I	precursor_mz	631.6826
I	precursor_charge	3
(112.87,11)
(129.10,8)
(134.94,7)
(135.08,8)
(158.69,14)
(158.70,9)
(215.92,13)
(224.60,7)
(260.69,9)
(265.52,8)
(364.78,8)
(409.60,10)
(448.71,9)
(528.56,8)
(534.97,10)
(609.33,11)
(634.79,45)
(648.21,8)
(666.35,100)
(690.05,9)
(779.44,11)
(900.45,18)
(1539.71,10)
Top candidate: KVVDDTLELTLGSTVFR (0.90)
Monoisotopic mass: 1892.0255 Da
Intensity explained: 40%
Cleavages seen: 4 of 16
Protein: A-kinase anchor protein 11 (AKAP11, Q9UKA4)
Protein's organism: Homo sapiens
Precursor neutral mass: 1892.026 Da
Residues the ladder does not order: K1-E8, L9-T10, S13-R17
Peak annotations: 609.33 = y5, 666.35 = y6, 779.44 = y7, 900.45 = b8

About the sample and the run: The sample was taken from Homo sapiens. The sample: strain: HCT116; material: cells; treatment: DSP crosslinking; extract: immunoprecipitation, on-bead tryptic digest. enzyme=trypsin. Analysis was carried out on Q Exactive Plus. Fragment m/z values are singly charged equivalents where a charge could be assigned, and as recorded otherwise.